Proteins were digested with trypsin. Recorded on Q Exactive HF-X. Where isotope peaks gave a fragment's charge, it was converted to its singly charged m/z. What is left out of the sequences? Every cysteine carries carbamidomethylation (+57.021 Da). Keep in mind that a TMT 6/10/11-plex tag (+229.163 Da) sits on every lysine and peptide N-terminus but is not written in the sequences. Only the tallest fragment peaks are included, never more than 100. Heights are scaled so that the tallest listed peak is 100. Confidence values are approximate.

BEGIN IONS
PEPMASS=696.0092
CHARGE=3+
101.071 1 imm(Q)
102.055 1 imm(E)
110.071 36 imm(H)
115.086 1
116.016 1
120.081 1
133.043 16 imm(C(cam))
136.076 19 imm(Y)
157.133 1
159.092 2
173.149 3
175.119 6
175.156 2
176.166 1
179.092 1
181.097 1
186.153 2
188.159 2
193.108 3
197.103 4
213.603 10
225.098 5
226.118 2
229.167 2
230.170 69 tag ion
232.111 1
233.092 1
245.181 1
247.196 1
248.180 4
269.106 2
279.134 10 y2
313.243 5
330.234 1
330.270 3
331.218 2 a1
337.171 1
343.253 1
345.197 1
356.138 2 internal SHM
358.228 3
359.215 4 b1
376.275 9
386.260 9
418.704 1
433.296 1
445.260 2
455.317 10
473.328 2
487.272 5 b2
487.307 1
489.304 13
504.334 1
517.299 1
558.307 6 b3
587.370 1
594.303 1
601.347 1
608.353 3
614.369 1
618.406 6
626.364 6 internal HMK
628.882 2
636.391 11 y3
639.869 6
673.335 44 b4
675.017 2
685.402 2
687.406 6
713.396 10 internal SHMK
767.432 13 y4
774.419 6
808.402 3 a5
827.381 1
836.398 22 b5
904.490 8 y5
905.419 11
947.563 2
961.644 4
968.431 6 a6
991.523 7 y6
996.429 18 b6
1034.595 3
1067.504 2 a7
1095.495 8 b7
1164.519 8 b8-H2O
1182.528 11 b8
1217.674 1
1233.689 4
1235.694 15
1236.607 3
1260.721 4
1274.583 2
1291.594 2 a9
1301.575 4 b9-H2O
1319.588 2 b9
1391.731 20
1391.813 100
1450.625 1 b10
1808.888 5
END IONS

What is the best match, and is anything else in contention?
  EQADYCVSHMKPY | 99%

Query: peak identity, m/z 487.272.
Peak at m/z 487.272, assigned b2: the first 2 residues (EQ), charge 1+.

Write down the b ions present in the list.
b1, b2, b3, b4, b5, b6, b7, b8, b9 and b10.

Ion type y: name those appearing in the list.
y2, y3, y4, y5 and y6.